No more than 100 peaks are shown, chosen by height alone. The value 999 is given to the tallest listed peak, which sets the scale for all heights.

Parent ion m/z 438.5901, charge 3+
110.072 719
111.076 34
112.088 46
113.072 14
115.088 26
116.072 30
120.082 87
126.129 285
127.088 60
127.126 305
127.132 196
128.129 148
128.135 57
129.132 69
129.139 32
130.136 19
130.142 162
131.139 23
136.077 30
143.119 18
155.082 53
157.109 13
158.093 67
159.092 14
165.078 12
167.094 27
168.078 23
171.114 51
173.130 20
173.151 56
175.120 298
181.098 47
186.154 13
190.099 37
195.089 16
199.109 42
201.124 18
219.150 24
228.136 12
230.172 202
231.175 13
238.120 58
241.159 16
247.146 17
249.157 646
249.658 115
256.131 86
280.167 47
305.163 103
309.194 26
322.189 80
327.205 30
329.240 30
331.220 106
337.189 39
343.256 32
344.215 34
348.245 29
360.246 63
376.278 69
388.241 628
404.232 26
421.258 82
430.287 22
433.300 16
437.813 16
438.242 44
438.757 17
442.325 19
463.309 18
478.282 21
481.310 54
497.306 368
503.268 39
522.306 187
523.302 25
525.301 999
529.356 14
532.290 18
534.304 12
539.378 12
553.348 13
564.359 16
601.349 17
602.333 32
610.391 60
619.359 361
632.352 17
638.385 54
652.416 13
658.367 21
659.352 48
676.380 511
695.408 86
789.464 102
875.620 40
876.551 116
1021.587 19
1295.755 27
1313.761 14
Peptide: [TMT6plex]-TGHLGPTVFR (almost certain, 99%)
Mods: a TMT 6/10/11-plex tag on the N-terminus
Formula: C57[13C]4H97N16[15N]O15
Mass error: +2.3 ppm
Backbone bonds with an ion: 9 of 9
Source protein: Glycosyl hydrolase (H16_B2250, Q0JYZ2)
Species: Cupriavidus necator
Neutral mass: 1312.748 Da
What each peak is:
| m/z | ion |
|---|---|
| 110.07 | Imm-H |
| 111.08 | Imm-H isotope |
| 112.09 | Imm-R-NH3 |
| 120.08 | Imm-F |
| 126.13 | reporter |
| 127.09 | internal GP-CO |
| 127.13 | reporter |
| 127.13 | reporter |
| 128.13 | reporter |
| 128.14 | reporter |
| 129.13 | reporter |
| 129.14 | reporter |
| 130.14 | reporter |
| 130.14 | reporter |
| 131.14 | reporter |
| 143.12 | internal LG-CO |
| 155.08 | internal GP |
| 157.11 | y1-H2O |
| 158.09 | y1-NH3 |
| 167.09 | internal GH-CO |
| 171.11 | internal LG |
| 173.13 | internal TV-CO |
| 175.12 | y1 |
| 181.10 | internal PT-H2O |
| 195.09 | internal GH |
| 199.11 | internal PT |
| 201.12 | internal TV |
| 219.15 | internal VF-CO |
| 230.17 | intact tag |
| 231.18 | intact tag isotope |
| 238.12 | internal GPT-H2O |
| 247.15 | internal VF |
| 256.13 | internal GPT |
| 305.16 | y2-NH3 |
| 322.19 | y2 |
| 331.22 | b1 |
| 360.25 | a2 |
| 388.24 | b2 |
| 404.23 | y3-NH3 |
| 421.26 | y3 |
| 497.31 | a3 |
| 522.31 | y4 |
| 525.30 | b3 |
| 601.35 | y5-H2O |
| 602.33 | y5-NH3 |
| 610.39 | a4 |
| 619.36 | y5 |
| 638.39 | b4 |
| 658.37 | y6-H2O |
| 659.35 | y6-NH3 |
| 676.38 | y6 |
| 695.41 | b5 |
| 789.46 | y7 |
| 1313.76 | prec |

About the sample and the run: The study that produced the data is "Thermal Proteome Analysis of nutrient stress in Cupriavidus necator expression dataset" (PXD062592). Organism(s): Cupriavidus necator H16. Conditions of this sample: strain: H16; material: cells. The protease used was trypsin. Instrument used: Q Exactive. Peaks come from MaxQuant's processed lists, in which most multiply charged fragments are given as 1+.